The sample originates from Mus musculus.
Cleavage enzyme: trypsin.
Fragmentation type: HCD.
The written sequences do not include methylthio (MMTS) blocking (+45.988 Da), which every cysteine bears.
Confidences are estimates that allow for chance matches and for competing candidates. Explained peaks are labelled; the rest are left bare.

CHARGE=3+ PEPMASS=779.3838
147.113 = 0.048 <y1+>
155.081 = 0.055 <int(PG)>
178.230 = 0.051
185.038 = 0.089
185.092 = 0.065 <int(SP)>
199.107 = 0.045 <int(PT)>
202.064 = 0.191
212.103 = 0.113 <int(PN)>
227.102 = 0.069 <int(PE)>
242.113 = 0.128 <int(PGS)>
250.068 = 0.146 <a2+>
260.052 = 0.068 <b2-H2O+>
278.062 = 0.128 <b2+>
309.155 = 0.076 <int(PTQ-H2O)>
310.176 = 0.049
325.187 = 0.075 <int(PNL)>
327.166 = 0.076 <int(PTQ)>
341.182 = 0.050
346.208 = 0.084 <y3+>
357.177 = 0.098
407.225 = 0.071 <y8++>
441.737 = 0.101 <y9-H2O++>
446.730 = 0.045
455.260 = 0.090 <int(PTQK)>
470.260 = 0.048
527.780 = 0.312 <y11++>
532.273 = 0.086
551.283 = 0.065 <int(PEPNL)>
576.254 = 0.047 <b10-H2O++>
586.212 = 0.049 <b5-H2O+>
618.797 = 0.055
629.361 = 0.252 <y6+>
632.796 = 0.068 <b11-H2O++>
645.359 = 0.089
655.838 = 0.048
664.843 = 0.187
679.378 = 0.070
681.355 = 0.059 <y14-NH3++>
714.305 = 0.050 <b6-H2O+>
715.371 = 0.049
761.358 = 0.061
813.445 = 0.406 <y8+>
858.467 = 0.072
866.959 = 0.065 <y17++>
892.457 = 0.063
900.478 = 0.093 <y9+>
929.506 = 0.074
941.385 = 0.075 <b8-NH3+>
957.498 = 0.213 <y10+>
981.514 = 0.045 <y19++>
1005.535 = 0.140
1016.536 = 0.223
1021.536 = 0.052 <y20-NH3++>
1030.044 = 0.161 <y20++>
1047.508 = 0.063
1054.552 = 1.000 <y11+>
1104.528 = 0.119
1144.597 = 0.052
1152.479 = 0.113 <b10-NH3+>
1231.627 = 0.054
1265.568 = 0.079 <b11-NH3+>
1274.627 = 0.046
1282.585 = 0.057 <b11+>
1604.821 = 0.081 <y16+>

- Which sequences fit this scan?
  - QCPTQKPEPNLPGSPSPSVQAK - near certain

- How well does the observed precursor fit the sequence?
  Theoretical m/z 779.3840; mass error -0.2 ppm.

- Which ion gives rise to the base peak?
  m/z 1054.552 is assigned as y11+, that is, the last 11 residues (PGSPSPSVQAK), charge 1+.

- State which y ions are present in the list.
  y1, y3, y6, y8, y9, y10, y11, y16, y17, y19 and y20.

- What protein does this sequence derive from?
  Kinesin-like protein KIF18B (Kif18b, Q6PFD6), residues 471 to 492.